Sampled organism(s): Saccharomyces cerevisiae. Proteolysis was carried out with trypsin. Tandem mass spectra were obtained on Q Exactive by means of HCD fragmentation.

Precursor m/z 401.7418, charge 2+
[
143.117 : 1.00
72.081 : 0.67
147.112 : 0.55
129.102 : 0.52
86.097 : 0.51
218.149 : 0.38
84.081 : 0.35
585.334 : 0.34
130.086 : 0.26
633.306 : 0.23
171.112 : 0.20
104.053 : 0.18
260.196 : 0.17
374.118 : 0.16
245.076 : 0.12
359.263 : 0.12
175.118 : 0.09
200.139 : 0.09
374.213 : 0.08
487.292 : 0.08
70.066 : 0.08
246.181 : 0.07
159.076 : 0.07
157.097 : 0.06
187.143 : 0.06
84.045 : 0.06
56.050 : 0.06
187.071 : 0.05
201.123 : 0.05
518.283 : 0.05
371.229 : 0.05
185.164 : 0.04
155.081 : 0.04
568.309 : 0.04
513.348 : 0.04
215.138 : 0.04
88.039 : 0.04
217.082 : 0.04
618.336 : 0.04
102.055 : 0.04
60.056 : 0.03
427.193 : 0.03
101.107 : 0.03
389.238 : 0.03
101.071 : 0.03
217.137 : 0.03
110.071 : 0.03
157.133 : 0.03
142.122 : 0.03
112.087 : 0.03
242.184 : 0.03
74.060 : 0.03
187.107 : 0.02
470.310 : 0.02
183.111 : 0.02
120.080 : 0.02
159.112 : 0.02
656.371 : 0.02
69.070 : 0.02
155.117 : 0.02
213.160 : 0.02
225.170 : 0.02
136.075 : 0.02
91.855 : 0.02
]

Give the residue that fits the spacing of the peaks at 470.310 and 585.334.
A gap of 115.024 fits aspartate (D), residue mass 115.027.

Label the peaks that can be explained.
  147.112 y_1
  218.149 y_2
  470.310 b_4
  585.334 b_5
  656.371 b_6
  129.102 y_1-H2O
  130.086 y_1-NH3
  200.139 y_2-H2O
  201.123 y_2-NH3
  568.309 b_5-NH3
  84.081 imm. K-NH3
  86.097 imm. L/I
  88.039 imm. D
  101.107 imm. K
  112.087 imm. R-NH3

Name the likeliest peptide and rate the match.
RISLDAK - probable, 85%; alternatively none of these - outside chance, 15%

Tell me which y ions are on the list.
y1 and y2.

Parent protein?
Gamma-glutamyl phosphate reductase (PRO2, P54885), residues 245 to 251.